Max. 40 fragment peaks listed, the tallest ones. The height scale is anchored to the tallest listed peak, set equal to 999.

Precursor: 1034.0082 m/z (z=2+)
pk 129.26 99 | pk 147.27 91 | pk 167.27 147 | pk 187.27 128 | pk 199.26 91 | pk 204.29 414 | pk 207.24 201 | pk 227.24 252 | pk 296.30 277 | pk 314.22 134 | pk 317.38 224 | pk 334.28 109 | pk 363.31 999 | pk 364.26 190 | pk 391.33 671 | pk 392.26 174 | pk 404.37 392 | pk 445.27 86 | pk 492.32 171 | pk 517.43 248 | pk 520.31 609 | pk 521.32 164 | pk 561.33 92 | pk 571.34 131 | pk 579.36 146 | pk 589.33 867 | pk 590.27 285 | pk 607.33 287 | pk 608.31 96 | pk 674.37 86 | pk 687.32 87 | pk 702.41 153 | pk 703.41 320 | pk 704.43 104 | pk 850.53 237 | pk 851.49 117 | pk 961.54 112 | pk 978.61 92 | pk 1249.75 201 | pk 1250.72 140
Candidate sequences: {"[Gln->pyro-Glu]-QLS[Phospho]PESLGTLQFGELSLGK": "probable", "[Gln->pyro-Glu]-QLSPES[Phospho]LGTLQFGELSLGK": "outside chance"}
The fragments leave the site open.
Chemical formula: C89H144N21O33P
Theoretical neutral mass: 2065.9973 Da
Precursor mass error: +2.2 ppm
Share of listed intensity explained: 54%
Cleavages seen: 10 of 18
From protein: Microtubule-associated protein 1A (Map1a, Q9QYR6)
Position in protein: 1203-1221
Assignments (top candidate):
pk 129.26 99 y1-H2O | pk 147.27 91 y1 | pk 167.27 147 ? | pk 187.27 128 y2-NH3 | pk 199.26 91 ? | pk 204.29 414 y2 | pk 207.24 201 b2-H2O | pk 227.24 252 ? | pk 296.30 277 ? | pk 314.22 134 ? | pk 317.38 224 y3 | pk 334.28 109 ? | pk 363.31 999 ? | pk 364.26 190 ? | pk 391.33 671 b4-H3PO4 | pk 392.26 174 b3 | pk 404.37 392 y4 | pk 445.27 86 ? | pk 492.32 171 ? | pk 517.43 248 y5 | pk 520.31 609 b5-H3PO4 | pk 521.32 164 b5-H3PO4 iso1 | pk 561.33 92 ? | pk 571.34 131 ? | pk 579.36 146 ? | pk 589.33 867 ? | pk 590.27 285 ? | pk 607.33 287 b6-H3PO4 | pk 608.31 96 b6-H3PO4 iso1 | pk 674.37 86 ? | pk 687.32 87 b6-H2O | pk 702.41 153 ? | pk 703.41 320 y7 | pk 704.43 104 y7 iso1 | pk 850.53 237 y8 | pk 851.49 117 y8 iso1 | pk 961.54 112 ? | pk 978.61 92 y9 | pk 1249.75 201 y12 | pk 1250.72 140 y12 iso1

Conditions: Organism of origin: Mus musculus. The mass spectrometer used for acquisition was Orbitrap Fusion Lumos. Fragment masses are of low resolution, good to about 0.5 m/z.